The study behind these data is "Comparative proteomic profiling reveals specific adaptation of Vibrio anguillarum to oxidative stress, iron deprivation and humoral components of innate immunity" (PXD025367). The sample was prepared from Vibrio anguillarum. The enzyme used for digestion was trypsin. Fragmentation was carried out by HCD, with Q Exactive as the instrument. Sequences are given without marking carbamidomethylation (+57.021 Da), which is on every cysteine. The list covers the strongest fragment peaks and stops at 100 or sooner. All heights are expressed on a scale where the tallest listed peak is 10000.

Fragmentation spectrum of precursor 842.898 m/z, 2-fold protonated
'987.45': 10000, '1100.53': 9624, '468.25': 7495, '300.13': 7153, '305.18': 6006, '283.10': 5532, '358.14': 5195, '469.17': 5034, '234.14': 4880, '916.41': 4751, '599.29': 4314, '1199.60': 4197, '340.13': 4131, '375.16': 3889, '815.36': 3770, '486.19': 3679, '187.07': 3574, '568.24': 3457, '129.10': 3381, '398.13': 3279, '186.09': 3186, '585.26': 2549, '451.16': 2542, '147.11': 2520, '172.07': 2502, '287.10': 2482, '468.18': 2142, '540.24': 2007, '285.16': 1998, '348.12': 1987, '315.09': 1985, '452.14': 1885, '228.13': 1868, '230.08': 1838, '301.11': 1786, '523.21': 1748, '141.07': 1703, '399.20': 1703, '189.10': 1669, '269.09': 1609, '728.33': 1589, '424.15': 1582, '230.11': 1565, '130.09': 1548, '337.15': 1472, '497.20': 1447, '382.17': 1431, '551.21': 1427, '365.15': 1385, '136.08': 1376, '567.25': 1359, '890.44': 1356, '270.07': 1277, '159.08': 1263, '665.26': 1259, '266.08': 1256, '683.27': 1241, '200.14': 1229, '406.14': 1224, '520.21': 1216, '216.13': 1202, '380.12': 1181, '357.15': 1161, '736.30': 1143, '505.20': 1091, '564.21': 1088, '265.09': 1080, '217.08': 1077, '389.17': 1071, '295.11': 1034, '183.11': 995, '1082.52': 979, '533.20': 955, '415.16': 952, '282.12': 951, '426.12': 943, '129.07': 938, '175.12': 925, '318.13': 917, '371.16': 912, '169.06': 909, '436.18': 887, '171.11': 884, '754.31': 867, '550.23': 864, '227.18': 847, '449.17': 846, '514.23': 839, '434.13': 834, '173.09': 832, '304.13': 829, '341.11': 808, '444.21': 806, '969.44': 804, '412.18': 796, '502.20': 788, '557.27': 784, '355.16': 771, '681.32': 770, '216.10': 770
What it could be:
1. ADNGQVIATSEMYASK, 99%
Mods: none; Calculated monoisotopic mass: 1683.7774 Da; Share of listed intensity explained: 68%; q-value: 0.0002; Taxon: Vibrio anguillarum
What each peak is:
- y1-H2O+, 129.10
- y1-NH3+, 130.09
- imm(Y), 136.08
- y1+, 147.11
- a2+, 159.08
- b2-H2O+, 169.06
- internal NG, 172.07
- internal AT, 173.09
- internal GQ, 186.09
- b2+, 187.07
- internal QV-CO, 200.14
- y2-H2O+, 216.13
- internal SE, 217.08
- internal QV, 228.13
- internal DN, 230.08
- y2+, 234.14
- b3-H2O+, 283.10
- internal GQV, 285.16
- internal DNG, 287.10
- internal NGQ, 300.13
- b3+, 301.11
- y3+, 305.18
- internal TSE, 318.13
- b4-H2O+, 340.13
- b4-NH3+, 341.11
- internal SEM, 348.12
- b4+, 358.14
- internal ATSE, 389.17
- internal NGQV, 399.20
- internal DNGQ, 415.16
- internal TSEM, 449.17
- b5-H2O+, 468.18
- y4+, 468.25
- b5-NH3+, 469.17
- b5+, 486.19
- a6+, 557.27
- b6-H2O+, 567.25
- b6-NH3+, 568.24
- b6+, 585.26
- y5+, 599.29
- b7-NH3+, 681.32
- y6+, 728.33
- y7+, 815.36
- y8+, 916.41
- y9-H2O+, 969.44
- y9+, 987.45
- y10-H2O+, 1082.52
- y10+, 1100.53
- y11+, 1199.60